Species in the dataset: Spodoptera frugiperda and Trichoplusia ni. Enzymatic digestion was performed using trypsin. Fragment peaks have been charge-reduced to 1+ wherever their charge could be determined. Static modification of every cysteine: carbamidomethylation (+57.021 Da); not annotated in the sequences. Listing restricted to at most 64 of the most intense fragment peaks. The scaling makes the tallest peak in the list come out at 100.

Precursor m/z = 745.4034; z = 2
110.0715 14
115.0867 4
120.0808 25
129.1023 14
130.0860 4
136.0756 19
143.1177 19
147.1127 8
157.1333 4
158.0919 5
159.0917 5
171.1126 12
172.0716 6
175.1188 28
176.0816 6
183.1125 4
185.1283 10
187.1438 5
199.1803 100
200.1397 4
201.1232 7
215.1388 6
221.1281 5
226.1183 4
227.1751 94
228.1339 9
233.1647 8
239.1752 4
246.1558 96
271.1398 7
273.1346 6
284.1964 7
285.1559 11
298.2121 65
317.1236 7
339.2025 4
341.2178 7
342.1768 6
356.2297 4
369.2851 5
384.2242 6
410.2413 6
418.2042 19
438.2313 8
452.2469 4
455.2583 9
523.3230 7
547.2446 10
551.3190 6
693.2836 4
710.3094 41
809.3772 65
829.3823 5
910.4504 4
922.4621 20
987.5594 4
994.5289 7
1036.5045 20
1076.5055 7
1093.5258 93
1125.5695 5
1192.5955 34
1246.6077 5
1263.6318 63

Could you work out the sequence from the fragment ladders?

The precursor appears at m/z 745.4034 with charge 2+; its neutral mass is 1488.792 Da.

Reading the y ions from the C-terminus, with water plus a proton (19.018) as the start:
y1 175.1188: +156.1010 = R
y2 246.1558: +71.0370 = A
y4 418.2042: +172.0484 = a gap consistent with D + G
y5 547.2446: +129.0404 = E
y6 710.3094: +163.0648 = Y
y7 809.3772: +99.0678 = V
y8 922.4621: +113.0849 = L/I
y9 1036.5045: +114.0424 = N
y10 1093.5258: +57.0213 = G
y11 1192.5955: +99.0697 = V
y12 1263.6318: +71.0363 = A
From the final y ion to the whole peptide (MH+): 226.17 = possibly L/I + L/I

From a start of one proton (1.007), the b ions read from the N-terminal end:
b2 227.1751: +226.1678 = possibly L/I + L/I
b3 298.2121: +71.0370 = A

Putting the steps together: <226.1678>AVGNLVYE<172.0484>AR. This is not a full sequence. Each L may be isoleucine.

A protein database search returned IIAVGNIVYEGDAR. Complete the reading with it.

226.1678 Da is II, whose residues add up to 226.168.
172.0484 Da is GD, whose residues add up to 172.048.
Whole peptide: calculated 1488.794 Da, measured 1488.792.

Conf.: 99%
Assigned peaks: 136.0756 = imm Y, 143.1177 = internal AV-CO, 157.1333 = internal IA-CO, 158.0919 = y1-NH3, 171.1126 = internal AV, 172.0716 = internal GN, 175.1188 = y1, 185.1283 = internal IA, 199.1803 = a2, 200.1397 = internal NI-CO, 227.1751 = b2, 228.1339 = internal NI, 246.1558 = y2, 271.1398 = internal VGN, 284.1964 = internal IAV, 285.1559 = internal GNI, 298.2121 = b3, 341.2178 = internal IAVG, 342.1768 = internal AVGN, 384.2242 = internal VGNI, 418.2042 = y4, 547.2446 = y5, 551.3190 = b6-NH3, 693.2836 = y6-NH3, 710.3094 = y6, 809.3772 = y7, 922.4621 = y8, 1036.5045 = y9, 1076.5055 = y10-NH3, 1093.5258 = y10, 1192.5955 = y11, 1246.6077 = y12-NH3, 1263.6318 = y12